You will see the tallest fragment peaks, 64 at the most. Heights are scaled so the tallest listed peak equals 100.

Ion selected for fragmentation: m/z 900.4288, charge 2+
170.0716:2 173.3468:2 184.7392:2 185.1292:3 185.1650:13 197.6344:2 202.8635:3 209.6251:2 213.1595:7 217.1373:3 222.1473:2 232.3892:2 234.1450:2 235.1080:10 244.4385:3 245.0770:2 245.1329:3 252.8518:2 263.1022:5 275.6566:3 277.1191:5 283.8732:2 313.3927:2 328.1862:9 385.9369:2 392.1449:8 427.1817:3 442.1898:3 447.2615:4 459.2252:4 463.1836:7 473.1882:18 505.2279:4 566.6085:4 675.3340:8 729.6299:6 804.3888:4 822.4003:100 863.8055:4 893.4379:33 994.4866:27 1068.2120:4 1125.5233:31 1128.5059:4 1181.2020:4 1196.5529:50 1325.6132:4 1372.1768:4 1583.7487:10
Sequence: LVDFEAMTAPGSEAFSK
ID confidence: 99%
Alternative assignments: none in contention
Modified residues: none; Elemental formula: C80H122N18O27S; Precursor error: -0.9 ppm; Taxon: Mus musculus
Identified fragments:
185.1650 a2+
213.1595 b2+
234.1450 y2+
235.1080 internal FS
263.1022 internal DF
277.1191 internal FE
328.1862 b3+
392.1449 internal DFE
442.1898 internal PGSEA
463.1836 internal DFEA
675.3340 b6+
804.3888 y8-H2O+
822.4003 y8+
893.4379 y9+
994.4866 y10+
1125.5233 y11+
1196.5529 y12+
1325.6132 y13+

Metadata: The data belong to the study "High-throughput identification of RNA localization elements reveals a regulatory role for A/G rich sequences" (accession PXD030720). Material from Mus musculus was analysed. Experimental condition: material: RNA pull-down eluate from differentiated neuronal cell lysate; extract: desthiobiotinylated RNA affinity purification. The proteins underwent trypsin digestion. Data acquired on Q Exactive HF. Where isotope peaks gave a fragment's charge, it was converted to its singly charged m/z.